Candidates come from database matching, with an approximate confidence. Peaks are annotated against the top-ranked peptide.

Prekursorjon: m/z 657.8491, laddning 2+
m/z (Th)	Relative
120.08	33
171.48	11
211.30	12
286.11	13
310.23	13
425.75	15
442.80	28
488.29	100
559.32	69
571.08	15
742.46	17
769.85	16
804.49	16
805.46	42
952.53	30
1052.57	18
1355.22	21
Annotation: y4 at 488.29, y5 at 559.32, y7 at 805.46, y8 at 952.53, imm. F at 120.08
Peptide matches:
- FSQFFVAPLMK (0.90)
Calculated monoisotopic mass: 1313.6842 Da; Matched intensity: 59%; Cleavages seen: 4 of 10; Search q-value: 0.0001; Precursor neutral mass: 1313.684 Da; Residues whose order the peaks leave open: F1-Q3, F5-V6, P8-K11

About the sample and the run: Sample source (organism): Arabidopsis thaliana. Recorded for this sample: strain: Col-0; extract: anti-YFP co-immunoprecipitate. Proteins were subjected to digestion with trypsin. The instrument in this experiment was Q Exactive. The peak lists were processed by MaxQuant, which moves fragments of known charge to their 1+ m/z.